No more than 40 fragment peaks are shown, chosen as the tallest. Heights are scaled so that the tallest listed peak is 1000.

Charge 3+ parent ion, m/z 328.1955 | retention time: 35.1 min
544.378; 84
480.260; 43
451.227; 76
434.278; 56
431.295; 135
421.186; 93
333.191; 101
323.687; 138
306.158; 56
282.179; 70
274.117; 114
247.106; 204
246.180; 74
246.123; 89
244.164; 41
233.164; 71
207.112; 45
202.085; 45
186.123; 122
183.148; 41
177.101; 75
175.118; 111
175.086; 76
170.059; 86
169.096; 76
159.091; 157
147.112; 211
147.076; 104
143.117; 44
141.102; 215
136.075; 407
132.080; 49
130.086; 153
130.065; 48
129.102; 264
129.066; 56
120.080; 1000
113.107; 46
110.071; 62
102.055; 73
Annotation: 120.080 = imm. F | 129.102 = y1-H2O | 130.086 = y1-NH3 | 136.075 = imm. Y | 147.112 = y1 | 246.180 = y2 | 274.117 = b2-H2O | 421.186 = b3-H2O | 431.295 = y3 | 544.378 = y4
Proposed sequence: QYFLK(cam)VK
Probability correct: 90%
Molecular formula: C48H75N11O11
Explained intensity: 51%
Bond coverage: 4 of 6
Measured neutral mass: 981.565 Da
Order taken from the database: Q1-F3

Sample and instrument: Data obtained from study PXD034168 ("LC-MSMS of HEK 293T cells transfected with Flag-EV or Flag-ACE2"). Derived from Homo sapiens. Affinity purification–mass spectrometry to identify proteins interacting with the SARS-CoV-2 entry receptor ACE2. HEK293T cells were transfected with Flag-tagged ACE2 or Flag empty vector, lysates were immunoprecipitated with anti-FLAG beads, and the whole gel lane was analysed in two replicates per condition. Sample details: strain: HEK293T; material: cell lysate; genotype: Flag-ACE2 overexpression; treatment: bait: Flag-ACE2; extract: anti-FLAG M2 immunoprecipitation, whole gel lane. Proteins were subjected to digestion with trypsin. MS2 spectra: HCD, acquired on Q Exactive HF.